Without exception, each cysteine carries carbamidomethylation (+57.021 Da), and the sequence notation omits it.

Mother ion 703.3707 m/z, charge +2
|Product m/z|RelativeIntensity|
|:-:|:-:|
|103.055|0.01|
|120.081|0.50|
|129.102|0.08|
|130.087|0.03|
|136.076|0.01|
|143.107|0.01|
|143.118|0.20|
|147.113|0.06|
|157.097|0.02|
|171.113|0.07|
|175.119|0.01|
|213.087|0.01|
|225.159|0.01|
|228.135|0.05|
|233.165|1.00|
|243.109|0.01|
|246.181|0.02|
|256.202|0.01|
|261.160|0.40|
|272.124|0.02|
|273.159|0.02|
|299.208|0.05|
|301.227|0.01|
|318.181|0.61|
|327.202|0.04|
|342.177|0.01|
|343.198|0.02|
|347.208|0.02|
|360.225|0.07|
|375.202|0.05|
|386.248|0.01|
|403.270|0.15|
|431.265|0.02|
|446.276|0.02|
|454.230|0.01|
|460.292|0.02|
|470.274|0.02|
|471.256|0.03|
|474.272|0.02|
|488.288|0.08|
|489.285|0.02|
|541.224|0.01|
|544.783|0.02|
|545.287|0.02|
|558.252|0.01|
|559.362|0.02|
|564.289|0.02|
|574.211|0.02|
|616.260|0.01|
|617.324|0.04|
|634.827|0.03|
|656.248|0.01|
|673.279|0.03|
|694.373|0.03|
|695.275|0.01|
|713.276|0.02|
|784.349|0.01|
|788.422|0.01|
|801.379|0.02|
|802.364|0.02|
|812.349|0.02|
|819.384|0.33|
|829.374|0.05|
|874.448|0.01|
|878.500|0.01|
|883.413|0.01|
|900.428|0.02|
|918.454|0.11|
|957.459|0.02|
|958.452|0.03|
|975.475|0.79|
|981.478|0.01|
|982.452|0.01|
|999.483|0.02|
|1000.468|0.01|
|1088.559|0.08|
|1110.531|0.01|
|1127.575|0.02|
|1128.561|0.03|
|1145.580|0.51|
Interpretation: FIGIGVDSEQNVK (firm, 99%)
Formula: C62H100N16O21
Theoretical neutral mass: 1404.7249 Da
Precursor error: +1.4 ppm
From protein: Thioredoxin-like family protein (C7S16_2185, A0AAW9D3Z4)
Protein positions: 109-121
Protein's organism: Burkholderia thailandensis
Measured neutral mass: 1404.727 Da
Identified fragments: 120.081 -> F immonium | 129.102 -> y1-H2O | 130.087 -> y1-NH3 | 143.118 -> internal IG-CO | 147.113 -> y1 | 157.097 -> internal GV | 171.113 -> internal IG | 228.135 -> internal GIG | 233.165 -> a2 | 243.109 -> internal QN | 246.181 -> y2 | 261.160 -> b2 | 272.124 -> internal GVD | 318.181 -> b3 | 327.202 -> internal GIGV | 342.177 -> internal QNV | 343.198 -> y3-NH3 | 360.225 -> y3 | 403.270 -> a4 | 431.265 -> b4 | 460.292 -> a5 | 470.274 -> b5-H2O | 471.256 -> y4-NH3 | 488.288 -> b5 | 544.783 -> y10++ | 545.287 -> y10++ isotope | 564.289 -> y11-H2O++ | 617.324 -> y5 | 801.379 -> y7-H2O | 802.364 -> y7-NH3 | 819.384 -> y7 | 918.454 -> b9 | 957.459 -> y9-H2O | 958.452 -> y9-NH3 | 975.475 -> y9 | 1088.559 -> y10 | 1127.575 -> y11-H2O | 1128.561 -> y11-NH3 | 1145.580 -> y11

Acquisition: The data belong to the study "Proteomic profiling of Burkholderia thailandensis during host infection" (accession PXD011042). Organisms in this study: Homo sapiens and Burkholderia thailandensis. Click reaction with biotin-alkyne and streptavidin enrichment; short SDS-PAGE lane cut into 10 bands, in-gel trypsin digestion; nanoLC C18 coupled to Q Exactive, data-dependent top-15, label-free spectral counting. Conditions of this sample: extract: total lysate (input); fraction: gel band 9. The protease used was trypsin. Instrument | Q Exactive.